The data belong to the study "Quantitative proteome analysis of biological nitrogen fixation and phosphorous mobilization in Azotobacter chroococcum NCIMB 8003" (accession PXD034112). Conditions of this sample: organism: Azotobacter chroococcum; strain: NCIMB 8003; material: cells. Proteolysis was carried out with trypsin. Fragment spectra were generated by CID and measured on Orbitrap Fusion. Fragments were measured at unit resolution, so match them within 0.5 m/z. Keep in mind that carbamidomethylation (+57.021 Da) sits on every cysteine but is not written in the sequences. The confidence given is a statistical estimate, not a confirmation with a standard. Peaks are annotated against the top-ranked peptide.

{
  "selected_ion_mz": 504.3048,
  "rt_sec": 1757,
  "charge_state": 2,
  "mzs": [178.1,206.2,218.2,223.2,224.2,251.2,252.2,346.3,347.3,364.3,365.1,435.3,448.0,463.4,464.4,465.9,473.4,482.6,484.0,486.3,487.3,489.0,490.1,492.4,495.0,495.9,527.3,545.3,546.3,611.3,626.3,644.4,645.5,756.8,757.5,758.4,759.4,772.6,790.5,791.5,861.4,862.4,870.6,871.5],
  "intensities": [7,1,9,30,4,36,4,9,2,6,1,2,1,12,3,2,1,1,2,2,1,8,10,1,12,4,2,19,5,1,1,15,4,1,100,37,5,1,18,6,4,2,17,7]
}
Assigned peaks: {"218.2": "y2 +AK", "545.3": "y5 +PTE", "644.4": "y6 +V", "757.5": "y7 +L", "870.6": "y8 +I", "251.2": "b2 +HI", "364.3": "b3 +L", "463.4": "b4 +V", "790.5": "b7 +PTE", "861.4": "b8 +A", "346.3": "b3-H2O", "223.2": "a2", "365.1": "b3 13C", "464.4": "b4 13C", "546.3": "y5 13C", "645.5": "y6 13C", "758.4": "y7 13C", "791.5": "b7 13C", "862.4": "b8 13C", "871.5": "y8 13C"}
Candidate peptides:
* HILVPTEAK (0.99)
Modifications: none | Formula: C46H78N12O13 | Mass error: +13.8 ppm | Share of listed intensity explained: 82% | Bond coverage: 6 of 8 | Precursor neutral mass: 1006.595 Da | Residues whose order the peaks leave open: P5-E7